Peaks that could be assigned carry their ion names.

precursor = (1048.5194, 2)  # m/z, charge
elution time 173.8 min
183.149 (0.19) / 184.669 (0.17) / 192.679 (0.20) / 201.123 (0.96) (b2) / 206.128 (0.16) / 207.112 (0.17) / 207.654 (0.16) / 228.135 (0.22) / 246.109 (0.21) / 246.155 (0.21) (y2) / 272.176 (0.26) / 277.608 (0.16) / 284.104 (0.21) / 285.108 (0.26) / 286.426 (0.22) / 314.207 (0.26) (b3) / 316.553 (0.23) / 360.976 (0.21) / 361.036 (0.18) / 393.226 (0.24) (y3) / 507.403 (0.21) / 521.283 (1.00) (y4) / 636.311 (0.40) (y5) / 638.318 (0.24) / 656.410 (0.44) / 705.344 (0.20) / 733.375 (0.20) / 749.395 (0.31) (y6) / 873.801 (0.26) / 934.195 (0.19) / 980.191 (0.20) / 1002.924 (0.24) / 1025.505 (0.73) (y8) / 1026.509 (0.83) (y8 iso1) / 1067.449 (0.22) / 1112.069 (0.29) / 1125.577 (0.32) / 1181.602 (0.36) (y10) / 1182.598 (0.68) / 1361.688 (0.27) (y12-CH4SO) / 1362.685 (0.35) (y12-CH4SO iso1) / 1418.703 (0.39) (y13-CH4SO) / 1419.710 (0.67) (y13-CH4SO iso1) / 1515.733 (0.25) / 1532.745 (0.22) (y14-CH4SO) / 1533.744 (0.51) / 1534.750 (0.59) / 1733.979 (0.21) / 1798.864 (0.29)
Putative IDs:
1) TVLWNGPM[+15.9949]GVFEIDQFAR (confidence 99%)
PTMs: oxidation on M8
Molecular formula: C96H142N24O27S
Calculated mass: 2095.0197 Da
Error: +2.2 ppm
Intensity explained: 45%
Bond coverage: 9 of 17
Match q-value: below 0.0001
From protein: Phosphoglycerate kinase (pgk, Q8KAE1)
Protein's organism: Chlorobaculum tepidum
Observed mass: 2095.024 Da
Order taken from the database: T1-V2, W4-M8, G9-V10, F11-E12, A17-R18

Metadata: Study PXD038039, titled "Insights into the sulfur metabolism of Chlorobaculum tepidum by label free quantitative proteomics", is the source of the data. This one is from Chlorobaculum tepidum TLS. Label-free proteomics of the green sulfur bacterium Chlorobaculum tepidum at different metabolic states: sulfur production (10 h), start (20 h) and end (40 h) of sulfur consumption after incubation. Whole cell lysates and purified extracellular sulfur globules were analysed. Sample details: material: whole cell lysate; time: 40 hours post incubation. Proteins were subjected to digestion with trypsin. Precursors were fragmented using HCD.